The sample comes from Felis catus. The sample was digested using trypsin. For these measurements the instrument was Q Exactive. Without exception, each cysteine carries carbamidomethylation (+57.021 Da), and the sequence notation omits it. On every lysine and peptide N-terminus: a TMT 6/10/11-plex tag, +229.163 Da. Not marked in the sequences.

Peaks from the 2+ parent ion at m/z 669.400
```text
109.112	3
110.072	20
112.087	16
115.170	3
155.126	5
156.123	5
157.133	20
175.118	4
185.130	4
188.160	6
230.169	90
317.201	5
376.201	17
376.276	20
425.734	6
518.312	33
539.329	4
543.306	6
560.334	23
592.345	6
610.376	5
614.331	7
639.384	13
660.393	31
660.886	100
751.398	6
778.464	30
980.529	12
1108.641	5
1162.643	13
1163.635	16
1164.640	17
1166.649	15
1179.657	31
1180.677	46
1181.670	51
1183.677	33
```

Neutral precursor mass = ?
Mass (neutral) 1336.785 Da, computed as (m/z − 1.00728) × 2.

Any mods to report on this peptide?
None.

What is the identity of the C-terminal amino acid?
Lysine, symbol K.

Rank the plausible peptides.
SSRPAAYK
Assignment confidence: 0.95

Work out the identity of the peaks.
660.89 -> prec-NH3(2+), 230.17 -> tag ion, 660.39 -> prec-H2O(2+), 778.46 -> y5, 560.33 -> b3, 376.28 -> y1, 112.09 -> imm. R-NH3, 543.31 -> b3-NH3, 317.20 -> b1, 610.38 -> y3

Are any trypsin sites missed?
Count: 0.

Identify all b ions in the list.
b1 and b3.

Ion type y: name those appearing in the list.
y1, y3 and y5.